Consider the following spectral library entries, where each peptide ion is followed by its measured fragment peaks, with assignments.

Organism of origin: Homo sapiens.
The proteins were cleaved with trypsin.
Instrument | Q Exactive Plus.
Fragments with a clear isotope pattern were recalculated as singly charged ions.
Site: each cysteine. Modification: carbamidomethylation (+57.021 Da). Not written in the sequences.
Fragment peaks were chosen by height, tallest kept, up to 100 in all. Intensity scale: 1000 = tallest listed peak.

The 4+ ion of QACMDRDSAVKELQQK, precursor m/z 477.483
• 101.071 → 21 (a1)
• 113.071 → 87
• 129.102 → 183 (y1-H2O)
• 130.065 → 12
• 133.043 → 72 (imm. C(cam))
• 147.113 → 42 (y1)
• 155.082 → 90
• 158.633 → 40
• 159.092 → 107
• 161.074 → 50
• 172.108 → 13 (a2)
• 175.119 → 34
• 183.077 → 20 (b2-NH3)
• 200.103 → 19 (b2)
• 216.622 → 10
• 229.099 → 18
• 240.133 → 12
• 258.144 → 11 (y2-NH3)
• 343.107 → 82 (b3-NH3)
• 370.117 → 15
• 378.717 → 10 (y6-NH3(2+))
• 387.228 → 37 (y6(2+))
• 403.175 → 15 (MDR internal)
• 409.402 → 13
• 423.452 → 11
• 427.712 → 17
• 472.917 → 67 (y12(3+))
• 473.583 → 23
• 485.739 → 14
• 495.832 → 50
• 509.194 → 50 (b9-H2O(2+))
• 509.702 → 16
• 515.795 → 39 (y9(2+))
• 516.308 → 31 (y4)
• 517.263 → 35
• 564.272 → 12
• 587.606 → 13 (b15(3+))
• 613.782 → 47
• 630.825 → 14
• 631.640 → 13
• 634.505 → 35
• 645.357 → 89 (y5)
• 670.367 → 11
• 773.448 → 18 (y6)
• 841.424 → 48
• 936.441 → 60
• 954.521 → 76
• 1057.502 → 119
• 1088.452 → 19
• 1147.554 → 32
• 1226.553 → 70
• 1243.578 → 113
• 1530.769 → 24 (y13-NH3)
• 1547.783 → 255 (y13)
• 1707.810 → 303 (y14)
• 1778.849 → 90 (y15)
• 1888.897 → 1000
• 1889.874 → 96
How sure: near certain, 99%

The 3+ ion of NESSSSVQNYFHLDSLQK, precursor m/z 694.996
• 101.071 → 44 (imm. Q)
• 102.055 → 90 (imm. E)
• 120.081 → 119 (imm. F)
• 129.066 → 39
• 129.102 → 210 (y1-H2O)
• 136.075 → 62 (imm. Y)
• 147.113 → 177 (y1)
• 158.814 → 212
• 171.076 → 48
• 171.113 → 58
• 173.129 → 59
• 175.120 → 39
• 181.061 → 45
• 185.056 → 79
• 185.165 → 66
• 186.123 → 246
• 199.072 → 118
• 199.181 → 48
• 200.102 → 39
• 213.159 → 37
• 214.118 → 106
• 216.098 → 493 (a2)
• 216.425 → 65
• 226.082 → 321 (b2-H2O)
• 228.135 → 43 (VQ internal)
• 229.101 → 68
• 243.133 → 65
• 244.093 → 716 (b2)
• 258.145 → 50 (y2-NH3)
• 270.182 → 43
• 275.172 → 49 (y2)
• 296.088 → 43
• 313.114 → 67 (b3-H2O)
• 331.123 → 84 (b3)
• 409.863 → 67
• 410.238 → 44
• 475.289 → 75 (y4)
• 485.260 → 79 (y8-H2O(2+))
• 487.774 → 154
• 513.771 → 72
• 535.306 → 64
• 539.284 → 42
• 544.222 → 95
• 573.290 → 45 (y5-NH3)
• 586.837 → 43
• 597.335 → 37
• 607.805 → 47
• 618.662 → 38
• 635.284 → 107
• 671.318 → 62
• 675.148 → 42
• 677.402 → 59
• 687.849 → 65 (y11-H2O(2+))
• 688.340 → 186 (y11-NH3(2+))
• 703.396 → 49 (y6)
• 746.379 → 74 (y12(2+))
• 775.468 → 246
• 781.884 → 42
• 791.445 → 428
• 805.883 → 58
• 876.923 → 307 (y15(2+))
• 877.440 → 392
• 911.928 → 77 (y16-NH3(2+))
• 921.438 → 230
• 922.396 → 49
• 942.450 → 113
• 974.384 → 45
• 988.573 → 199
• 1006.511 → 56
• 1042.497 → 319
• 1087.428 → 109
• 1119.579 → 79
• 1151.593 → 53
• 1264.605 → 61
• 1393.664 → 101
• 1578.783 → 296 (y13)
• 1665.824 → 202 (y14)
• 1839.889 → 1000 (y16)
• 1993.400 → 50
• 2064.960 → 109
How sure: near certain, 99%

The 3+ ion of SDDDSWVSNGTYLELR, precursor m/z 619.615
• 102.435 → 95
• 105.158 → 68
• 114.182 → 70
• 120.081 → 218
• 129.102 → 82
• 130.065 → 172
• 136.076 → 504 (imm. Y)
• 157.061 → 173
• 158.735 → 141
• 158.748 → 67
• 159.078 → 67 (GT internal)
• 159.092 → 481 (imm. W)
• 162.293 → 69
• 168.417 → 76
• 170.063 → 116
• 175.071 → 215 (a2)
• 175.119 → 216 (y1)
• 194.956 → 105
• 203.066 → 510 (b2)
• 210.025 → 424
• 217.084 → 74
• 220.141 → 67
• 249.161 → 67
• 274.117 → 118 (SW internal)
• 288.204 → 141 (y2)
• 300.082 → 114 (b3-H2O)
• 321.133 → 130
• 377.571 → 80
• 409.714 → 212
• 409.764 → 83
• 417.244 → 330 (y3)
• 530.327 → 509 (y4)
• 535.145 → 200
• 602.010 → 129
• 634.968 → 235
• 693.396 → 1000 (y5)
• 794.437 → 163 (y6)
• 1034.528 → 302 (y9-H2O)
• 1035.498 → 211 (y9-NH3)
• 1052.544 → 157 (y9)
How sure: near certain, 99%